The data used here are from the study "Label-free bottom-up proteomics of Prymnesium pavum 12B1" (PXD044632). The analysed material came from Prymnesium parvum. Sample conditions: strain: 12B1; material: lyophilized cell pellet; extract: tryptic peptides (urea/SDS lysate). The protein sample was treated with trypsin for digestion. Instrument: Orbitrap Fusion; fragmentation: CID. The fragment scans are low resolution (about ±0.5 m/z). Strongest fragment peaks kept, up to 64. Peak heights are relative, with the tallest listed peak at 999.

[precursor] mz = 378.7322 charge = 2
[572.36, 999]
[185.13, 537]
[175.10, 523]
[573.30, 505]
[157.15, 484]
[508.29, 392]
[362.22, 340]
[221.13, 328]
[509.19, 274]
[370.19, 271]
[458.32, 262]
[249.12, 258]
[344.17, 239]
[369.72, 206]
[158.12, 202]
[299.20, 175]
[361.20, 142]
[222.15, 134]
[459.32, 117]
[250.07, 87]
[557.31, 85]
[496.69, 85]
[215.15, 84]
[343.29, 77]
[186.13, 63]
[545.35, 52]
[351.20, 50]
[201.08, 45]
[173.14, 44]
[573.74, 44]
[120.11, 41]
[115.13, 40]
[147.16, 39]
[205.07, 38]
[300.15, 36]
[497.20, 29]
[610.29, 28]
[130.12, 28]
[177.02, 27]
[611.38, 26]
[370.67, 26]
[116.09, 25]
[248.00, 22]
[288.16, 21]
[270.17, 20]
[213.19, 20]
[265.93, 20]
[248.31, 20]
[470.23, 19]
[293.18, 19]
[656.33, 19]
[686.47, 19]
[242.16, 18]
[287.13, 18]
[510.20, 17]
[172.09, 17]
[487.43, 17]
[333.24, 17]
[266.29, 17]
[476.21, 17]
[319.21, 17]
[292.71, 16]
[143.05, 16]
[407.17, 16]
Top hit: ALNPITK
Match confidence: confident
Molecular formula: C34H61N9O10; Monoisotopic mass: 755.4541 Da; Matched intensity: 46%; Backbone bonds with an ion: 4 of 6; Protein: Uncharacterized protein (AB1Y20_014450, A0AB34IGC9); Position in protein: 92-98; Organism: Prymnesium parvum; Observed mass: 755.450 Da
Explained peaks: [(130.12, "y1-NH3"), (147.16, "y1"), (157.15, "a2"), (185.13, "b2"), (299.20, "b3"), (344.17, "y3-NH3"), (361.20, "y3"), (369.72, "parent-H2O²⁺"), (458.32, "y4"), (572.36, "y5"), (573.30, "y5 iso1"), (610.29, "b6")]